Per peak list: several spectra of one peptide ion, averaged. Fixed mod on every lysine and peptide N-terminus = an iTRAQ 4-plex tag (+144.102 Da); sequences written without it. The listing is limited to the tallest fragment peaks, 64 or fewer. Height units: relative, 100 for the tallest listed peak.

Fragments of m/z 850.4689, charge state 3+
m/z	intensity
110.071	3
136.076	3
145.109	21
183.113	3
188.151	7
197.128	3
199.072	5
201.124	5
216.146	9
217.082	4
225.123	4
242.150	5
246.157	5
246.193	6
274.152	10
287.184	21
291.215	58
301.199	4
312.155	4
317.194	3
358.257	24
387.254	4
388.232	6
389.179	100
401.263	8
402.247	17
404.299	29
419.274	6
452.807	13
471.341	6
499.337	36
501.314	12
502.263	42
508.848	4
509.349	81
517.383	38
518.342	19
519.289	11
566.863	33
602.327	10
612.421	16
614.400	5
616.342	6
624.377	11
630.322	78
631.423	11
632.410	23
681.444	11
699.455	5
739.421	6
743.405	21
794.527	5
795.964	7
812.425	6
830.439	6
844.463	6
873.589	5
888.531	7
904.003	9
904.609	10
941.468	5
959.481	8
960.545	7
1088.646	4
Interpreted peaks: tag ion at 145.11 | int. LS-H2O at 183.11 | int. SE-H2O at 199.07 | int. LS at 201.12 | int. SE at 217.08 | int. IQ at 242.15 | a1 at 246.16 | b1 at 274.15 | y1 at 291.22 | int. KD at 388.23 | b2 at 389.18 | y2 at 404.30 | y5 2+ at 452.81 | int. DIK at 501.31 | b3 at 502.26 | y6 2+ at 509.35 | y3 at 517.38 | y7 2+ at 566.86 | a4 at 602.33 | y4-H2O at 614.40 | int. DDIK at 616.34 | y8 2+ at 624.38 | b4 at 630.32 | y4 at 632.41 | y10 2+ at 739.42 | b5 at 743.41 | y11 2+ at 795.96 | b6-H2O at 812.43 | b6 at 830.44 | parent-H2O 3+ at 844.46 | y13 2+ at 904.00 | y5 at 904.61 | b7-H2O at 941.47 | b7 at 959.48 | y14 2+ at 960.55
Candidate: EDIQLSELTEDDIKDILK
Probability: 0.99
Elemental formula: C103[13C]9H189N24[15N]3O39 | Theoretical neutral mass: 2548.3849 Da | Share of listed intensity explained: 72% | Order not shown by the fragments: T9-E10

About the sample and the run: The origin of the sample is Plasmodium falciparum. Fragmentation = HCD.